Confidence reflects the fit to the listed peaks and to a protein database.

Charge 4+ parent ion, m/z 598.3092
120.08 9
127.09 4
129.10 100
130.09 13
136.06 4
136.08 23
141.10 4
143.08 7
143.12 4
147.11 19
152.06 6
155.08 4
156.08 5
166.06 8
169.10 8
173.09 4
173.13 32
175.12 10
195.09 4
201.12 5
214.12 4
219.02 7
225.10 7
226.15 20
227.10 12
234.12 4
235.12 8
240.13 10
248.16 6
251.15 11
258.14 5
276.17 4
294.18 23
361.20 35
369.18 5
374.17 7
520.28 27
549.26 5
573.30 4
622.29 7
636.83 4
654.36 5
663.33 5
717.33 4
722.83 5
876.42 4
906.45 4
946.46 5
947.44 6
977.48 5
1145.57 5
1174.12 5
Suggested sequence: AAPKVNQSPHSQPAAEEKPEFK (good)
Mods: none | Molecular formula: C105H164N30O34 | Explained intensity: 44% | Bonds covered: 8 of 21 | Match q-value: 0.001 | Measured neutral mass: 2389.208 Da | Residues the ladder does not order: K4-Q12, P13-A14, E16-K18, P19-E20
Peak assignments:
120.08: imm(F)
129.10: y1-H2O
130.09: y1-NH3
143.08: b2
147.11: y1
240.13: b3
294.18: y2
374.17: internal PEF
520.28: y4
573.30: y10++
663.33: b13-NH3++
906.45: y7
977.48: y8
1145.57: y10

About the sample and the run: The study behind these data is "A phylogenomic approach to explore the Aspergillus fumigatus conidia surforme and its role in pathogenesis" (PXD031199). Conditions of this sample: material: conidial surface peptides (trypsin shaving); medium: potato dextrose agar. Enzymatic digestion was performed using trypsin. MS used: Q Exactive HF.